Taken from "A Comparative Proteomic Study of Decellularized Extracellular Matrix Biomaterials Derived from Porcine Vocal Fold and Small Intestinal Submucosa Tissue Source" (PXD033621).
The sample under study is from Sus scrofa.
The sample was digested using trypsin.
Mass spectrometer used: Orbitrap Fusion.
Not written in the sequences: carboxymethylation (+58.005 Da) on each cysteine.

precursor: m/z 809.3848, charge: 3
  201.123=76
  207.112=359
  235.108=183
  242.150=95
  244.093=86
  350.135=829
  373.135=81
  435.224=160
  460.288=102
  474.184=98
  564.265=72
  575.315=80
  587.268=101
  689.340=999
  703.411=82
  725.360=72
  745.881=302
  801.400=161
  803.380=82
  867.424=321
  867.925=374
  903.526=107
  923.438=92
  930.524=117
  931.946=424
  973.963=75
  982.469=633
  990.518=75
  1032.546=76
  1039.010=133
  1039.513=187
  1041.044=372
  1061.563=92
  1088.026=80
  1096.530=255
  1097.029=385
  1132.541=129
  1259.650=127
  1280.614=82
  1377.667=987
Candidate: YADLTEDQLPSCESLKDTIAR - very high, 99%
Calculated monoisotopic mass: 2425.1319 Da | Bonds covered: 12 of 20 | Precursor neutral mass: 2425.133 Da
Peak annotations: 201.123 int. SL; 207.112 a2+; 235.108 b2+; 242.150 int. QL; 244.093 int. DQ; 350.135 b3+; 373.135 int. EDQ; 460.288 y4+; 474.184 int. TEDQ; 564.265 b5+; 575.315 y5+; 689.340 y12++; 703.411 y6+; 745.881 y13++; 801.400 y14-NH3++; 803.380 precursor-H2O+++; 867.424 y15++; 867.925 y15++ isotope; 903.526 y8+; 923.438 y16-NH3++; 931.946 y16++; 973.963 y17-NH3++; 982.469 y17++; 1039.010 y18++; 1039.513 y18++ isotope; 1096.530 y19++; 1097.029 y19++ isotope; 1280.614 y11+; 1377.667 y12+